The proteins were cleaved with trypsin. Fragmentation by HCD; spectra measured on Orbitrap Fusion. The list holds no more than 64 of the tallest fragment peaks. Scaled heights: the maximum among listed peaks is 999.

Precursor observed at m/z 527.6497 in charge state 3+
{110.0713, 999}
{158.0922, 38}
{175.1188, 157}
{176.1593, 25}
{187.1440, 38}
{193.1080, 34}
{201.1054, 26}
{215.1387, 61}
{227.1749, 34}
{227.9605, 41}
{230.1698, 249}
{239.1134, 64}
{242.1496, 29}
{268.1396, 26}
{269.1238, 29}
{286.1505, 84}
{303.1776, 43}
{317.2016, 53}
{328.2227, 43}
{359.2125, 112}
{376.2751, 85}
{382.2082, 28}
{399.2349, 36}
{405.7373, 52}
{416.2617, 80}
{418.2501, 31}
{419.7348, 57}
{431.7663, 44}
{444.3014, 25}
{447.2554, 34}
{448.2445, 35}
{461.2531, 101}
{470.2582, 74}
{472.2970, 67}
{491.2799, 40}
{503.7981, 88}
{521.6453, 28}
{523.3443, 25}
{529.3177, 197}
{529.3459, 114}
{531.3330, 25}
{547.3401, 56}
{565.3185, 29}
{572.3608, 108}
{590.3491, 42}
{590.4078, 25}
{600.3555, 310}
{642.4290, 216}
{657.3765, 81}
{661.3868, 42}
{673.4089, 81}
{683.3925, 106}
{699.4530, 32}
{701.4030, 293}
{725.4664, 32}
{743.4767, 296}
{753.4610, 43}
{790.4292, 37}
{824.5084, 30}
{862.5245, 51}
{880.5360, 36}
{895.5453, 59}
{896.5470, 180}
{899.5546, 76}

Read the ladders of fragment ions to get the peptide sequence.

The precursor's neutral mass is 1579.927 Da, given m/z 527.6497 and charge 3+.

The y ladder begins at 19.018 (water plus a proton) and is read from the C-terminus:
y1 175.1188: +156.1010 = R
y2 303.1776: +128.0588 = Q
y3 416.2617: +113.0841 = L/I
y4 529.3459: +113.0842 = L/I
y5 642.4290: +113.0831 = L/I
y6 743.4767: +101.0477 = T
y7 880.5360: +137.0593 = H
Gap from the last y ion to MH+: 700.40 = a gap (residues unknown)

Beginning at a proton (1.007), read the b ions from the N-terminus:
b1 359.2125: +358.2052 = E with the terminal +229.16
b2 472.2970: +113.0845 = L/I
b3 529.3177: +57.0207 = G
b4 600.3555: +71.0378 = A
b5 701.4030: +101.0475 = T

matched_peptide = (tmt)-ELGATHTLLLQR; calculated_mass = 1579.925 Da. The ladders do not distinguish L from I.

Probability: 0.99
Ions assigned: 110.0713 [H immonium], 600.3555 [b4], 743.4767 [y6], 701.4030 [b5], 230.1698 [cleaved tag], 642.4290 [y5], 529.3177 [b3], 175.1188 [y1], 529.3459 [y4], 359.2125 [b1], 572.3608 [a4], 683.3925 [b5-H2O], 461.2531 [b7-H2O²⁺], 286.1505 [y2-NH3], 673.4089 [a5], 416.2617 [y3], 470.2582 [b7²⁺], 472.2970 [b2], 239.1134 [TH internal], 215.1387 [TL internal], 419.7348 [b6²⁺], 862.5245 [y7-H2O], 431.7663 [y7-H2O²⁺], 328.2227 [TLL internal], 303.1776 [y2], 187.1440 [TL-CO internal], 158.0922 [y1-NH3], 399.2349 [y3-NH3], 880.5360 [y7], 227.1749 [LL internal], 725.4664 [y6-H2O], 242.1496 [LQ internal], 521.6453 [p-H2O³⁺], 444.3014 [a2]